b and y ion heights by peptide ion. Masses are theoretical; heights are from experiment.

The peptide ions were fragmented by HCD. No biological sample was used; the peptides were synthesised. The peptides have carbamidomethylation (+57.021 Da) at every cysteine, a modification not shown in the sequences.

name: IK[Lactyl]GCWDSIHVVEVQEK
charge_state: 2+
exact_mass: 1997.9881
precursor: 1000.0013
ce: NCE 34
m_z: [147.11, 276.16, 314.21, 371.23, 404.21, 503.28, 584.32, 632.33, 641.84, 731.39, 734.88, 830.46, 843.40, 967.52, 1080.60, 1167.64, 1282.66, 1468.74, 1685.80]
ab: [28, 41, 93, 46, 30, 48, 6, 51, 5, 66, 5, 43, 7, 100, 16, 42, 33, 34, 12]
assignment: ["y1", "y2", "b2", "b3", "y3", "y4", "y10 2+", "y5", "y11 2+", "y6", "y12 2+", "y7", "y14 2+", "y8", "y9", "y10", "y11", "y12", "y14"]

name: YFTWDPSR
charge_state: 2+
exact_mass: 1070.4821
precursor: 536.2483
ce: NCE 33
m_z: [175.12, 262.15, 311.14, 330.66, 359.20, 381.18, 412.19, 474.23, 660.31, 761.36, 908.43]
ab: [7, 1, 16, 1, 100, 1, 3, 18, 23, 71, 14]
assignment: ["y1", "y2", "b2", "y5 2+", "y3", "y6 2+", "b3", "y4", "y5", "y6", "y7"]

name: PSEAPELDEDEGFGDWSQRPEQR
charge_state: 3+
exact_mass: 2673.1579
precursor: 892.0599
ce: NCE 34
m_z: [175.12, 185.09, 303.18, 314.13, 385.17, 450.74, 482.22, 529.27, 543.78, 611.27, 703.33, 731.84, 796.37, 813.43, 853.88, 918.40, 975.91, 1032.46, 1086.54, 1096.98, 1145.50, 1181.02, 1245.54, 1289.06, 1989.80]
ab: [26, 29, 25, 44, 33, 2, 2, 18, 25, 2, 2, 14, 40, 2, 13, 28, 16, 18, 19, 9, 100, 18, 10, 16, 2]
assignment: ["y1", "b2", "y2", "b3", "b4", "y7 2+", "b5", "y4", "y8 2+", "b6", "y11 2+", "y12 2+", "y13 2+", "y6", "y14 2+", "y15 2+", "y16 2+", "y17 2+", "y8", "y18 2+", "y19 2+", "y20 2+", "y21 2+", "y22 2+", "b18"]

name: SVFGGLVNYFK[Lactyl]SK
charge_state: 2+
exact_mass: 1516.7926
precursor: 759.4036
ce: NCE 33
m_z: [147.11, 187.11, 234.14, 334.18, 434.26, 448.22, 561.30, 581.33, 744.39, 858.44, 957.50, 1070.59, 1127.61, 1184.63, 1331.70]
ab: [15, 44, 26, 5, 48, 4, 5, 45, 38, 100, 81, 15, 29, 74, 30]
assignment: ["y1", "b2", "y2", "b3", "y3", "b5", "b6", "y4", "y5", "y6", "y7", "y8", "y9", "y10", "y11"]

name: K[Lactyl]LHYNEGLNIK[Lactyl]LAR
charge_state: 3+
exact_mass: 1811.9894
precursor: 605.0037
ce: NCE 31
m_z: [175.12, 180.12, 246.16, 280.18, 314.21, 336.72, 359.24, 364.69, 393.75, 429.21, 450.29, 451.27, 457.72, 514.26, 559.36, 571.29, 614.33, 627.83, 672.44, 727.89, 728.37, 750.40, 784.43, 786.48, 806.94, 819.95, 857.42, 899.57, 914.44, 956.59, 1027.52, 1085.63, 1141.56, 1254.65]
ab: [35, 1, 30, 7, 8, 10, 59, 6, 2, 15, 1, 19, 27, 3, 100, 4, 8, 4, 42, 1, 11, 1, 1, 60, 1, 1, 9, 3, 55, 4, 16, 1, 18, 13]
assignment: ["y1", "y3 2+", "y2", "y4 2+", "b2", "y5 2+", "y3", "b5 2+", "y6 2+", "b6 2+", "y7 2+", "b3", "b7 2+", "b8 2+", "y4", "b9 2+", "b4", "b10 2+", "y5", "b11 2+", "b5", "y12 2+", "b12 2+", "y6", "y13 2+", "b13 2+", "b6", "y7", "b7", "y8", "b8", "y9", "b9", "b10"]

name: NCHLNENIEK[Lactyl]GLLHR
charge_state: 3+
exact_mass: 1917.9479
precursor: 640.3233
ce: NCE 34
m_z: [156.59, 175.12, 213.13, 312.18, 398.25, 425.26, 462.77, 538.35, 595.37, 640.85, 795.48, 822.94, 924.53, 1037.61, 1151.65, 1394.74]
ab: [2, 58, 2, 25, 14, 27, 3, 11, 100, 23, 74, 8, 64, 10, 3, 8]
assignment: ["y2 2+", "y1", "y3 2+", "y2", "y6 2+", "y3", "y7 2+", "y4", "y5", "y10 2+", "y6", "y13 2+", "y7", "y8", "y9", "y11"]

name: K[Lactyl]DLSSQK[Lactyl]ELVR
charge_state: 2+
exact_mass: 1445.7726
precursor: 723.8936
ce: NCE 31
m_z: [175.12, 274.19, 316.15, 366.18, 387.27, 429.23, 466.26, 509.78, 516.31, 566.32, 587.30, 716.43, 844.49, 931.47, 931.52, 1018.55, 1060.52, 1131.64, 1246.66]
ab: [74, 15, 96, 1, 7, 48, 4, 3, 28, 2, 1, 21, 15, 3, 64, 100, 1, 59, 27]
assignment: ["y1", "y2", "b2", "b6 2+", "y3", "b3", "y7 2+", "y8 2+", "y4", "y9 2+", "b9 2+", "y5", "y6", "b7", "y7", "y8", "b8", "y9", "y10"]